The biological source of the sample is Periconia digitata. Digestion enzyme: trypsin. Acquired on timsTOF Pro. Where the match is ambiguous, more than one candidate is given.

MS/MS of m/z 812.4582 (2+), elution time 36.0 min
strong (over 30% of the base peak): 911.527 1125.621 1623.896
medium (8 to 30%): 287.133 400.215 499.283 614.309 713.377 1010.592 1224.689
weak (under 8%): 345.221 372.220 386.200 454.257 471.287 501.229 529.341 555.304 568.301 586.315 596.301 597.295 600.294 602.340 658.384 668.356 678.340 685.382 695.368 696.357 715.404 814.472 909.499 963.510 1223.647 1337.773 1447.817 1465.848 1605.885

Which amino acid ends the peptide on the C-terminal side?
Arginine, i.e. R.

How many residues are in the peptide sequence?
The peptide has 16 residues.

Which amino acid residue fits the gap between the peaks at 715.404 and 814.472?
The residue mass of valine (V) is 99.068, which matches the gap of 99.068.

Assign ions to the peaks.
345.221 → y3 +LGR
529.341 → y5 +AL
658.384 → y6 +E
715.404 → y7 +G
814.472 → y8 +V
911.527 → y9 +P
1010.592 → y10 +V
1125.621 → y11 +D
1224.689 → y12 +V
1337.773 → y13 +I
287.133 → b3 +TGQ
400.215 → b4 +I
499.283 → b5 +V
614.309 → b6 +D
713.377 → b7 +V
909.499 → b9 +PV
1447.817 → y14-H2O
596.301 → b6-H2O
695.368 → b7-H2O
696.357 → b7-NH3
372.220 → a4
471.287 → a5
586.315 → a6
685.382 → a7
1623.896 → prec

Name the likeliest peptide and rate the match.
{"TGQIVDVPVGEALLGR": 0.99}